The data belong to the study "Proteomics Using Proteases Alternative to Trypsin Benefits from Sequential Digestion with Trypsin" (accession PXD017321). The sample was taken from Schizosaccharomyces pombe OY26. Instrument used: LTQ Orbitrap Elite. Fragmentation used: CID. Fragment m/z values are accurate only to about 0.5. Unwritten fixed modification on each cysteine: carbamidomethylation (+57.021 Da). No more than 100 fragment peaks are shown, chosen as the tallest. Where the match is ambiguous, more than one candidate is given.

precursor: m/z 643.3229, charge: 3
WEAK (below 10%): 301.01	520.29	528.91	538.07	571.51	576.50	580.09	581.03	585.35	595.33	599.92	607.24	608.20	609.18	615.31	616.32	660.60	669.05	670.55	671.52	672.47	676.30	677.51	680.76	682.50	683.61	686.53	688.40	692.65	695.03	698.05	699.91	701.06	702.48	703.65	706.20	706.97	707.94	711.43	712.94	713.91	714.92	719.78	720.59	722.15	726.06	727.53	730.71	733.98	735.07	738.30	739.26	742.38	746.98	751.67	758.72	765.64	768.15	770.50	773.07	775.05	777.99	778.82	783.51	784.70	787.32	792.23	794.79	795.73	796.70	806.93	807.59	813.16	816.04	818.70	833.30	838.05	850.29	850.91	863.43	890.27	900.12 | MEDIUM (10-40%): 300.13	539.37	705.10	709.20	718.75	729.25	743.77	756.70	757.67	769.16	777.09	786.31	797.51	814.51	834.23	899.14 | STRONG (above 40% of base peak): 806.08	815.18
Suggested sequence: DIQYGKEPNNPWSVPAL
Confidence: firm
Modifications: none
Molecular formula: C88H130N22O27
Calculated monoisotopic mass: 1926.9476 Da
Precursor error: -0.4 ppm
Share of listed intensity explained: 23%
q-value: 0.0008
Cleavage: one end was not made by the enzyme
Order not fixed by the main ion series: D1-Q3, Y4-K6, P8-N10, P11-W12, S13-V14, P15-A16
Peaks accounted for: 300.13 y3 | 769.16 y7 | 786.31 y14(2+) | 705.10 b6 | 834.23 b7 | 722.15 b12(2+) | 815.18 b14(2+) | 899.14 b16(2+) | 756.70 b13-NH3(2+) or b13-H2O(2+) | 890.27 b16-NH3(2+) or b16-H2O(2+) | 706.20 b6 isotope